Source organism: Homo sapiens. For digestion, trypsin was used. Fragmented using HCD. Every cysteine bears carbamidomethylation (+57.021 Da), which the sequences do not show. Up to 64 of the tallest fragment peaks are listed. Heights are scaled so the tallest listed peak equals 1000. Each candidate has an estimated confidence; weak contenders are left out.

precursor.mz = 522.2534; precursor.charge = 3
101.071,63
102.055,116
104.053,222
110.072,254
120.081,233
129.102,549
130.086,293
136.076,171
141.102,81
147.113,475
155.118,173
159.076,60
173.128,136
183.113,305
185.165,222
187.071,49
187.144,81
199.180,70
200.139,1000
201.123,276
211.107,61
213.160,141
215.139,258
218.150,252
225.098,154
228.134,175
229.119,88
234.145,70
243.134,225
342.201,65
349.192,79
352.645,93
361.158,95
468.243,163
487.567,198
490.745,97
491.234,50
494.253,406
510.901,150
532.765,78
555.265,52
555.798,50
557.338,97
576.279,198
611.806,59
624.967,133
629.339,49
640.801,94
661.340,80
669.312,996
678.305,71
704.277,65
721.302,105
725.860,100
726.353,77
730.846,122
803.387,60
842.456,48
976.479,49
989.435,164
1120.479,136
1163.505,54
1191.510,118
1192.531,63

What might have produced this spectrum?
NLGESEIRDAMMAK (confident)

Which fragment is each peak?
200.14 a2, 669.31 y12^2+, 129.10 y1-H2O, 147.11 y1, 130.09 y1-NH3, 201.12 y2-NH3, 215.14 int EI-CO, 218.15 y2, 243.13 int EI, 104.05 immonium M, 576.28 y10^2+, 228.13 b2, 468.24 y8^2+, 102.06 immonium E, 725.86 y13^2+, 640.80 y11^2+, 349.19 y3, 532.77 y9^2+, 211.11 b2-NH3, 159.08 int GE-CO, 187.07 int GE